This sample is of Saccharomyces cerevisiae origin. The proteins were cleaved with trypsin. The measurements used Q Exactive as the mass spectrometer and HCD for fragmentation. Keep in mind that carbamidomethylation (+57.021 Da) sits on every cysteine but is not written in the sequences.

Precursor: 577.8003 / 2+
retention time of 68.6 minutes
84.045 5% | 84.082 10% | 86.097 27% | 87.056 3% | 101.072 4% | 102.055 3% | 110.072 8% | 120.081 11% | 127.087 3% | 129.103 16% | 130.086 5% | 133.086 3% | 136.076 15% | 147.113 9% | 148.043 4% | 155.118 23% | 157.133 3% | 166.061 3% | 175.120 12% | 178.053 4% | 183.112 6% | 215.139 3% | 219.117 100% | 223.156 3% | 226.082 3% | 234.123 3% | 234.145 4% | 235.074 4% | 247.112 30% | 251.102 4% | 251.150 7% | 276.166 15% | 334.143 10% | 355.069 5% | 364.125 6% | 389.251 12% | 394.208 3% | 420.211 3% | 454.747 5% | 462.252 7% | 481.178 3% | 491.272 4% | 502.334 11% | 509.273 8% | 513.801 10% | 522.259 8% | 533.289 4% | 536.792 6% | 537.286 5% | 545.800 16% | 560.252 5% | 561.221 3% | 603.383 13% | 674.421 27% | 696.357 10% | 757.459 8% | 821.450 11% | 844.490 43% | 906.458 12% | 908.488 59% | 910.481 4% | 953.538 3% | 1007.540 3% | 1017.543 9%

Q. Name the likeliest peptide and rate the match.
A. M(ox)VSM(ox)ATLITR
ID confidence: 99%

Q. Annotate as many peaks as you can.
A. 175.120 is y1, 276.166 is y2, 389.251 is y3, 502.334 is y4, 603.383 is y5, 674.421 is y6, 821.450 is y7, 908.488 is y8, 454.747 is y8++, 247.112 is b2, 334.143 is b3, 481.178 is b4, 757.459 is y7-CH4SO, 844.490 is y8-CH4SO, 183.112 is b2-CH4SO, 219.117 is a2, 545.800 is precursor-CH4SO++, 215.139 is int(TL), 235.074 is int(SM(ox)), 86.097 is imm(L/I)